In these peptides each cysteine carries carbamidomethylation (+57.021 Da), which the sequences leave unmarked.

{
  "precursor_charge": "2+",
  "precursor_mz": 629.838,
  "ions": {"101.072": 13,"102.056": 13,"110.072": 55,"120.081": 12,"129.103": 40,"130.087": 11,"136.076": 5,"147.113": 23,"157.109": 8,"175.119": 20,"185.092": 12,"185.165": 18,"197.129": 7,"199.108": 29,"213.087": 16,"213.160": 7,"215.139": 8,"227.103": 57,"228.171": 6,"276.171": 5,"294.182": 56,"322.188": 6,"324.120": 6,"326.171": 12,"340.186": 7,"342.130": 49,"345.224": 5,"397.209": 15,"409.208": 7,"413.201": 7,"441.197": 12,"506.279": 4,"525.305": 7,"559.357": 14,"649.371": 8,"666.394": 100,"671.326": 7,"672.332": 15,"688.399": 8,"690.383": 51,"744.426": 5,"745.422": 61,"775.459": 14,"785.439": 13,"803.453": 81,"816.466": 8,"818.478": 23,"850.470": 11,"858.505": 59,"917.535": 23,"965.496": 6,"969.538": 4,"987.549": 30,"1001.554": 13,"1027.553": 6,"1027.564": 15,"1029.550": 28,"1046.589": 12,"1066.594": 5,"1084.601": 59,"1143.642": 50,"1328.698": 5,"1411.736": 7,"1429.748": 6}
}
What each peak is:
  147.113 y1 +K
  294.182 y2 +F
  409.208 y3 +D
  690.383 y6 +PAL
  818.478 y7 +K
  1046.589 y9 +EV
  1143.642 y10 +P
  213.087 b2 +DP
  342.130 b3 +E
  441.197 b4 +V
  850.470 b8
  965.496 b9 +D
  129.103 y1-18
  130.087 y1-17
  276.171 y2-18
  324.120 b3-18
  185.092 a2
  413.201 a4
  326.171 int. PEV
  397.209 int. PALD
  102.056 immonium E
  120.081 immonium F
Putative peptide: DPEVKPALDFK (prob. 0.99)
Calculated mass: 1257.6605 Da | Backbone bonds with an ion: 8 of 10 | Organism: Streptomyces rimosus | Neutral mass: 1257.661 Da

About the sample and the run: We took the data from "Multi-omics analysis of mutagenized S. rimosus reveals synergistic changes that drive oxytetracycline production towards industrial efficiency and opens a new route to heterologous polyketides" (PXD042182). Sample from Streptomyces rimosus subsp. rimosus. Sample details: material: cells. Proteolysis was carried out with trypsin. Instrument = Q Exactive HF. These are deconvoluted peaks, so an ion of higher charge, the precursor included, can appear at its 1+ m/z.